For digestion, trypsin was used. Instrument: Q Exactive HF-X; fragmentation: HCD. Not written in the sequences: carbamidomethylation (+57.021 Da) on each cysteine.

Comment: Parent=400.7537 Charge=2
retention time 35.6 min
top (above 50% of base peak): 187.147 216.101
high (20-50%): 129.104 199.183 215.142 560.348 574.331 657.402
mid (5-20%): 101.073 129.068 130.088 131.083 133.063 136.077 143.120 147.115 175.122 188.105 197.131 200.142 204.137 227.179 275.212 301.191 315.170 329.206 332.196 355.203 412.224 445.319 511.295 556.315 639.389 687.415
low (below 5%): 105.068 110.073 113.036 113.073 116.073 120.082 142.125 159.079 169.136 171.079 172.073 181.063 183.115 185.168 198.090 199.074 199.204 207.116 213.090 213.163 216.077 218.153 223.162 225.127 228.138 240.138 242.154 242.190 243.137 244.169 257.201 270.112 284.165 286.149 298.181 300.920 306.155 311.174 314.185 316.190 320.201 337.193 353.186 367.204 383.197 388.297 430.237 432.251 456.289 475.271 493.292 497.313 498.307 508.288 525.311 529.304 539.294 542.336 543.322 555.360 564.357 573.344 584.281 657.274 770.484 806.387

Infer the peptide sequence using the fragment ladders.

With a charge of 2+, the precursor at m/z 400.7537 amounts to 799.493 Da as a neutral molecule.

The y ions, taken from the C-terminus, build up from water plus a proton (19.018):
y1 147.115: +128.097 = K
y2 204.137: +57.022 = G
y3 332.196: +128.059 = Q
y5 574.331: +242.135 = a gap (could be E + L/I, or K + N, in either order)
y6 687.415: +113.084 = L/I
Subtracting the last y ion from MH+: 113.09 = L/I

The steps fix LL<242.135>QGK, where a mass stands for residues that they leave open. Leu and Ile weigh the same, so both are written L.

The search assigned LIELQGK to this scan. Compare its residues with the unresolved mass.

The gap of 242.135 is EL, calculated 242.127.
Its calculated mass is 799.480 Da, and the precursor gives 799.493.

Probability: 95%
Peaks accounted for: 147.115: y1 +K, 204.137: y2 +G, 332.196: y3 +Q, 574.331: y5 +EL, 687.415: y6 +I, 227.179: b2 +LI, 129.104: y1-H2O, 130.088: y1-NH3, 314.185: y3-H2O, 315.170: y3-NH3, 556.315: y5-H2O, 199.183: a2, 101.073: imm. Q